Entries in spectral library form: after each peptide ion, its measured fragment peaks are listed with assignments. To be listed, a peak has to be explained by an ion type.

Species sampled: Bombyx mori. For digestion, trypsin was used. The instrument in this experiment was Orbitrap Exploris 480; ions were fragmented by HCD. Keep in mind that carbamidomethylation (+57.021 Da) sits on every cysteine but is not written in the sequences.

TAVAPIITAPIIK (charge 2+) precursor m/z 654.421
1135.757 : 5.4% = y11
1036.681 : 21.8% = y10
965.644 : 86.8% = y9
868.592 : 20.3% = y8
755.505 : 58.3% = y7
642.421 : 41.3% = y6
541.373 : 16.0% = y5
496.315 : 16.9% = internal PIITA
483.325 : 24.7% = y9++
470.335 : 66.0% = y4
395.268 : 5.8% = internal APII
383.231 : 7.7% = internal ITAP
343.200 : 12.7% = b4
325.188 : 4.5% = b4-H2O
324.229 : 18.7% = internal PII
315.207 : 5.3% = a4
282.182 : 10.2% = internal API
272.161 : 87.7% = b3
270.146 : 5.5% = internal TAP
260.198 : 14.1% = y2
254.152 : 5.7% = b3-H2O
244.166 : 5.5% = a3
242.152 : 5.4% = internal AVA
215.140 : 4.9% = internal IT
211.145 : 41.3% = internal PI
197.129 : 5.0% = internal IT-H2O
183.150 : 49.2% = internal PI-CO
173.093 : 100.0% = b2
171.113 : 11.9% = internal AV
169.098 : 12.4% = internal AP
147.113 : 23.6% = y1
145.098 : 42.6% = a2
143.119 : 8.6% = internal AV-CO
141.103 : 8.1% = internal AP-CO
ID confidence: very strong, 99%

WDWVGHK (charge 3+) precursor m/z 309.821
440.263 : 30.7% = y4
422.254 : 5.5% = y4-H2O
341.194 : 42.7% = y3
323.184 : 5.9% = y3-H2O
305.164 : 3.8% = y5-NH3++
302.114 : 11.5% = b2
294.156 : 19.5% = internal VGH
284.172 : 17.7% = y2
284.100 : 5.7% = b2-H2O
274.119 : 27.9% = a2
266.162 : 12.5% = y2-H2O
220.635 : 3.4% = y4++
171.102 : 3.5% = y3++
159.092 : 100.0% = imm W
147.113 : 22.1% = y1
142.590 : 3.5% = y2++
130.085 : 14.6% = y1-NH3
129.102 : 16.9% = y1-H2O
110.072 : 38.5% = imm H
ID confidence: very strong, 99%

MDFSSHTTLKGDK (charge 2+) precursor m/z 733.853
1220.621 : 20.1% = y11
1073.563 : 42.0% = y10
1020.446 : 29.6% = b9
1002.439 : 18.8% = b9-H2O
986.529 : 43.6% = y9
899.501 : 45.6% = y8
889.361 : 18.4% = b8-H2O
806.307 : 14.5% = b7
762.443 : 46.8% = y7
725.351 : 50.2% = precursor-NH3++
724.850 : 38.8% = precursor-H2O++
687.251 : 13.6% = b6-H2O
668.327 : 33.2% = y12++
661.382 : 28.6% = y6
660.800 : 17.7% = b12++
610.819 : 63.3% = y11++
601.817 : 24.1% = y11-H2O++
560.333 : 13.6% = y5
537.290 : 25.6% = y10++
493.763 : 15.4% = y9++
450.254 : 20.4% = y8++
447.259 : 36.8% = y4
394.144 : 29.5% = b3
319.162 : 97.7% = y3
301.148 : 13.9% = y3-H2O
262.141 : 31.3% = y2
247.075 : 100.0% = b2
235.108 : 18.4% = internal FS
219.081 : 30.8% = a2
ID confidence: very strong, 99%

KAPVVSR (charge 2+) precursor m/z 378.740
628.382 : 26.1% = y6
557.342 : 90.5% = y5
460.289 : 16.9% = y4
361.222 : 20.4% = y3
279.175 : 48.9% = y5++
262.151 : 4.6% = y2
200.140 : 9.6% = b2
183.114 : 6.3% = b2-NH3
182.129 : 6.2% = b2-H2O
175.119 : 39.0% = y1
158.093 : 10.7% = y1-NH3
112.087 : 11.9% = imm R-NH3
101.107 : 8.4% = a1
84.081 : 100.0% = imm K-NH3
ID confidence: very strong, 99%

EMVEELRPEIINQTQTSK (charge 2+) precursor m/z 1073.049
1911.971 : 10.1% = b16
1810.912 : 18.4% = b15
1682.859 : 18.2% = b14
1664.846 : 7.1% = b14-H2O
1654.853 : 7.1% = a14
1581.797 : 21.3% = b13
1553.807 : 10.3% = a13
1453.741 : 20.2% = b12
1414.772 : 5.3% = y12
1339.699 : 40.5% = b11
1321.696 : 5.6% = b11-H2O
1311.700 : 10.5% = a11
1258.667 : 25.1% = y11
1226.614 : 23.8% = b10
1208.599 : 4.9% = b10-H2O
1113.528 : 18.5% = b9
1064.546 : 100.0% = precursor-NH3++
1032.573 : 6.0% = y9
1008.526 : 6.1% = y17++
943.012 : 7.4% = y16++
919.489 : 11.7% = y8
887.433 : 39.8% = b7
828.953 : 8.6% = y14++
806.405 : 23.3% = y7
764.433 : 11.7% = y13++
692.361 : 9.0% = y6
618.247 : 5.8% = b5
564.301 : 26.4% = y5
489.202 : 5.9% = b4
463.253 : 20.3% = y4
446.227 : 13.6% = y4-NH3
445.243 : 8.6% = y4-H2O
360.159 : 6.7% = b3
358.163 : 4.9% = internal VEE
342.149 : 5.6% = b3-H2O
335.194 : 52.9% = y3
261.091 : 20.4% = b2
243.109 : 8.5% = internal NQ
234.146 : 40.1% = y2
233.096 : 12.7% = a2
230.114 : 11.7% = internal QT
229.119 : 4.9% = internal VE
216.135 : 8.3% = y2-H2O
212.104 : 6.7% = internal QT-H2O
ID confidence: very strong, 99%